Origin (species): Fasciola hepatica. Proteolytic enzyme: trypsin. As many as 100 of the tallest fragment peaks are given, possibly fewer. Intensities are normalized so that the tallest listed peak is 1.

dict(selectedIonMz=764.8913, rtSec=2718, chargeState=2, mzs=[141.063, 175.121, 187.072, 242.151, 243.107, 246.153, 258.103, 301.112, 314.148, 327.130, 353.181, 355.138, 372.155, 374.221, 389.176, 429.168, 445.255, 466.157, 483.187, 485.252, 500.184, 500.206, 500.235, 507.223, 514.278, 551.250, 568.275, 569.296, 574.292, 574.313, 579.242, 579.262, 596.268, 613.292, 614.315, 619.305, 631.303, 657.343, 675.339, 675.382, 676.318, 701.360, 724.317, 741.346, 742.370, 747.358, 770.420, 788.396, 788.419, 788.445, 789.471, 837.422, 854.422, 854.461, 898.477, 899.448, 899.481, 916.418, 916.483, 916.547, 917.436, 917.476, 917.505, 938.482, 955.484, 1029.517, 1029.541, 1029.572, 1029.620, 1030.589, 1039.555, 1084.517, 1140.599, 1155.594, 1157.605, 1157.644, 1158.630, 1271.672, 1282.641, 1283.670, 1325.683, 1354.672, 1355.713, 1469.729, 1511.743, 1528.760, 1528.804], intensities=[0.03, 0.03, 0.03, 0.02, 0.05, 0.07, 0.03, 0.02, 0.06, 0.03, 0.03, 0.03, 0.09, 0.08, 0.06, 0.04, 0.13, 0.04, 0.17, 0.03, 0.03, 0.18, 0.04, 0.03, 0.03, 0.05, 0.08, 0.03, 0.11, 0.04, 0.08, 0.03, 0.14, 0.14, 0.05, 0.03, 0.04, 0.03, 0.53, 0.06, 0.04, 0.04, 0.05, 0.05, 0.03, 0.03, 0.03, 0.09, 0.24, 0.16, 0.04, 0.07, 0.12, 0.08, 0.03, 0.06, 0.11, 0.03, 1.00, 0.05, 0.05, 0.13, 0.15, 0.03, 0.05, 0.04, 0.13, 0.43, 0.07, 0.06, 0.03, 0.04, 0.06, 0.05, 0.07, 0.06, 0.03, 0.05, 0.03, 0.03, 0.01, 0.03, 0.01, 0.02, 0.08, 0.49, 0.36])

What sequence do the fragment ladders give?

With a charge of 2+, the precursor at m/z 764.8913 amounts to 1527.768 Da as a neutral molecule.

With water plus a proton (19.018) as the starting point, the y ladder from the C-terminus reads:
y1 175.121: +156.103 = R
y2 246.153: +71.032 = A
y3 374.221: +128.068 = Q
y4 445.255: +71.034 = A
y5 574.292: +129.037 = E
y6 675.339: +101.047 = T
y7 788.419: +113.080 = L/I
y8 916.483: +128.064 = Q
y9 1029.572: +113.089 = L/I
y10 1157.644: +128.072 = Q
y11 1271.672: +114.028 = N
Remaining mass between the last y ion and MH+: 257.10 = possibly A + W, or C(+57.02) + P, or E + Q (order not shown)

b ions: N-terminus first, starting mass one proton (1.007):
b(n) 187.072: +186.065 = possibly W, or A + D, or E + G (order not shown)
b(n) 258.103: +71.031 = A
b(n) 372.155: +114.052 = N
b(n) 500.206: +128.051 = Q
b(n) 613.292: +113.086 = L/I
b(n) 741.346: +128.054 = Q
b(n) 854.422: +113.076 = L/I
b(n) 955.484: +101.062 = T
b(n) 1084.517: +129.033 = E

These singly charged ions give only part of the sequence: [gap 186.065]ANQLQLTEAQAR. I and L are not distinguished.

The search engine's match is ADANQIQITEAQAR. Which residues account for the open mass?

AD weighs 186.064, for the gap of 186.065.
The peptide's calculated mass is 1527.764 Da.

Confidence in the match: 99%
Identified fragments: 175.121 [y1]; 246.153 [y2]; 374.221 [y3]; 445.255 [y4]; 574.292 [y5]; 675.339 [y6]; 788.419 [y7]; 916.483 [y8]; 1029.572 [y9]; 1157.644 [y10]; 1271.672 [y11]; 187.072 [b2]; 258.103 [b3]; 372.155 [b4]; 500.206 [b5]; 613.292 [b6]; 741.346 [b7]; 854.422 [b8]; 955.484 [b9]; 1084.517 [b10]; 1354.672 [b13]; 657.343 [y6-H2O]; 770.420 [y7-H2O]; 898.477 [y8-H2O]; 899.448 [y8-NH3]; 1140.599 [y10-NH3]; 1325.683 [y12-NH3]; 483.187 [b5-NH3]; 596.268 [b6-NH3]; 724.317 [b7-NH3]; 837.422 [b8-NH3]; 1528.760 [prec]; 242.151 [int QI]; 243.107 [int NQ]; 301.112 [int DAN]; 314.148 [int ANQ]